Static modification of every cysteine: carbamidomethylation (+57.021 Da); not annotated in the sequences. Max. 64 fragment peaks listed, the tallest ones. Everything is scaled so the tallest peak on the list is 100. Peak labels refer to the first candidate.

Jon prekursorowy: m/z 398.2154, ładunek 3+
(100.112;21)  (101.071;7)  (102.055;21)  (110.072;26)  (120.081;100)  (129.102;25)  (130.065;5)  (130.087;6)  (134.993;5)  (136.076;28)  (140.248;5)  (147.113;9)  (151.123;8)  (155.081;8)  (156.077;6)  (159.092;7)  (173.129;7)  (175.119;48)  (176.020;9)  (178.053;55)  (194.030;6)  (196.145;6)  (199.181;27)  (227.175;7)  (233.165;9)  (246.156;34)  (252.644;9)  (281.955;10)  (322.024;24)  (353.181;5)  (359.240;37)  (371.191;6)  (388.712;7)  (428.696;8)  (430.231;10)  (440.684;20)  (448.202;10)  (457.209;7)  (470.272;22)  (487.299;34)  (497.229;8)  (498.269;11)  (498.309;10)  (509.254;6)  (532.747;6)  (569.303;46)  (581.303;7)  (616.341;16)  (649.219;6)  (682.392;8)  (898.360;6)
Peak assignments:
101.071	immonium Q
102.055	immonium E
120.081	immonium F
175.119	y1
246.156	y2
353.181	internal EQL-H2O
359.240	y3
371.191	internal EQL
430.231	b4
470.272	y4-NH3
487.299	y4
616.341	y5
Proposed sequence: SKDVFEQLAR (secure)
Mods: none; Chemical formula: C52H85N15O17; Mass error: -0.3 ppm; Cleavages seen: 6 of 9; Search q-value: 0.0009; Observed mass: 1191.624 Da; Order taken from the database: S1-V4

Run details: In terms of species, the sample is from Mus musculus. Recorded for this sample: strain: mHippoE-2; material: hippocampal cell line lysate; extract: RNA pulldown, streptavidin-agarose, biotin elution. Proteins were proteolysed with trypsin. Acquisition instrument: Q Exactive HF.